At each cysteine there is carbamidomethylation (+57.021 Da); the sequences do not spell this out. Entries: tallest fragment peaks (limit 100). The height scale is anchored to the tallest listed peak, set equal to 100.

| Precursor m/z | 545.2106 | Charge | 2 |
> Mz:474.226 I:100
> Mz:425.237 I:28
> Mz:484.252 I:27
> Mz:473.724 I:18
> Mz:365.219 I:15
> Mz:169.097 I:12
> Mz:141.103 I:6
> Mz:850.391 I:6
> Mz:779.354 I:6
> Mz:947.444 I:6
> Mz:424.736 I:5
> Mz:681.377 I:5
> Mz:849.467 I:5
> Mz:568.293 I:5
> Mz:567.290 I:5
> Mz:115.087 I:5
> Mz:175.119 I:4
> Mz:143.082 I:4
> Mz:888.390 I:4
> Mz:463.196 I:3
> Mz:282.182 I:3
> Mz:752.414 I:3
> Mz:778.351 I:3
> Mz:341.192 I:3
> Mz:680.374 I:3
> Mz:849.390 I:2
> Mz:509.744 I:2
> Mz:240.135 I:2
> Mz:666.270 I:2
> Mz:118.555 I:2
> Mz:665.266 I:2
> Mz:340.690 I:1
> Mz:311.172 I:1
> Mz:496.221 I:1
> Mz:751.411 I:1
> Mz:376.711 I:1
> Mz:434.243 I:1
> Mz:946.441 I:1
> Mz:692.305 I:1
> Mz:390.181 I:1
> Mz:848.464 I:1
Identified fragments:
y1+ 175.12
precursor-H3PO4++ 496.22
y5+ 692.31
Suggested sequence: MS[+79.9663]VEEVCR (strong)
Modified residues: phosphorylation on S2; Molecular formula: C39H69N12O18PS2; Mass error: +3.2 ppm; Intensity explained: 2%; Backbone bonds with an ion: 2 of 7; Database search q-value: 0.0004; Protein's organism: Homo sapiens

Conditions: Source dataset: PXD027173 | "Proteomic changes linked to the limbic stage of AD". The specimen is from Homo sapiens. The protease used was trypsin. Spectra from Q Exactive HF, fragmentation method HCD.